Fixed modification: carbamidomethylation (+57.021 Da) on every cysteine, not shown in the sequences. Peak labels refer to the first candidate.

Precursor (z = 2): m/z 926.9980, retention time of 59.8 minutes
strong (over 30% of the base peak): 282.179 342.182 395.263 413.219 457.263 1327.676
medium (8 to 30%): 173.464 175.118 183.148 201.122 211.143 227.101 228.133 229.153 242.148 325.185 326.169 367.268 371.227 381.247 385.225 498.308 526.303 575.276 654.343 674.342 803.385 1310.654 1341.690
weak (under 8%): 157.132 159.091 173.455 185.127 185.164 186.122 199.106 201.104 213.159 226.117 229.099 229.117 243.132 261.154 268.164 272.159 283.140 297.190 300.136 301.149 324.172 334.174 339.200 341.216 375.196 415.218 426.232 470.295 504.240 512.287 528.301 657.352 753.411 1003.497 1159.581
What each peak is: a2 at 201.104 | internal PAG at 226.117 | internal AGV at 228.133 | b2 at 229.099 | y2 at 261.154 | internal PIA at 282.179 | b3-H2O at 324.172 | internal PAGV at 325.185 | internal IPAG at 339.200 | b3 at 342.182 | y3 at 375.196 | a4 at 385.225 | internal PIAI at 395.263 | b4 at 413.219 | internal PAGVT at 426.232 | a5 at 498.308 | y4 at 504.240 | b5 at 526.303 | y5 at 575.276 | y6 at 674.342 | y7 at 803.385 | y9 at 1003.497 | y11 at 1159.581 | y13-NH3 at 1310.654 | y13 at 1327.676
Hits:
1. MPIAIPAGVTVEVAENNK | 99%
PTMs: none
Monoisotopic mass: 1851.9764 Da
Precursor error: +2.7 ppm
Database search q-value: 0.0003
Residues the ladder does not order: M1-P2, P6-A7, G8-V9, T10-V11, N17-K18

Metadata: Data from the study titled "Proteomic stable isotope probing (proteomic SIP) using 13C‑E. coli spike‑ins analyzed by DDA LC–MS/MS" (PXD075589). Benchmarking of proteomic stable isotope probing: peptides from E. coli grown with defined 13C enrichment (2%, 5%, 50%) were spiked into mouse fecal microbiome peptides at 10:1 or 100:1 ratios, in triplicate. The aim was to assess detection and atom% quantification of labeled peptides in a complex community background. Conditions of this sample: organism: mouse gut microbiome with Escherichia coli spike-in; material: feces peptides spiked with E. coli peptides; treatment: 13C-labeled E. coli peptide spike-in; dose: 50 atom% 13C. Proteolysis: trypsin. Instrument = Orbitrap Fusion; fragmentation = HCD.